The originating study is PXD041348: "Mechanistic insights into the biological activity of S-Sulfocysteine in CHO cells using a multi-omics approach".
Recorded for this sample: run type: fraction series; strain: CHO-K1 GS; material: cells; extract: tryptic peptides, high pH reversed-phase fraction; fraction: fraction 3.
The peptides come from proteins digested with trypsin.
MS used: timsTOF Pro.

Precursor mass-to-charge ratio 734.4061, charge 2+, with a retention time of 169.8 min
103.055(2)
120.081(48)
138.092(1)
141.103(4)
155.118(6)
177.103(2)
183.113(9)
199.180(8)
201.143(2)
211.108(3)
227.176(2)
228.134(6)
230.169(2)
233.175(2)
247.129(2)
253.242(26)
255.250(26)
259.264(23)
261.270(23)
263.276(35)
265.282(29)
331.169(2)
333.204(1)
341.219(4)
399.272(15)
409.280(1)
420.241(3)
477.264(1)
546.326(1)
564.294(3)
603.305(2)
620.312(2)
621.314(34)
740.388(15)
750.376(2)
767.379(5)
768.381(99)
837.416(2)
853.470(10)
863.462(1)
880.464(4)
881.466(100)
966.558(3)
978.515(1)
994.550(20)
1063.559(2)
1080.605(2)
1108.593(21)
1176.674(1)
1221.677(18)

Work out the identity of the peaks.
120.08	Imm-F
199.18	int. LI-28
227.18	int. LI
228.13	int. IN
247.13	y2
341.22	int. LIN
420.24	b1
477.26	b2
564.29	b3
603.31	b4-18
621.31	b4
740.39	a5
750.38	b5-18
768.38	b5
853.47	a6
863.46	b6-18
881.47	b6
966.56	a7
994.55	b7
1080.61	a8
1108.59	b8
1221.68	b9

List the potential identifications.
(tmtpro)-DGSGFLINLID
Confidence: 99%

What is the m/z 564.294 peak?
The annotation at m/z 564.294 is b3, which stands for the first 3 residues (DGS), charge 1+.

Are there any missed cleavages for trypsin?
The peptide contains none.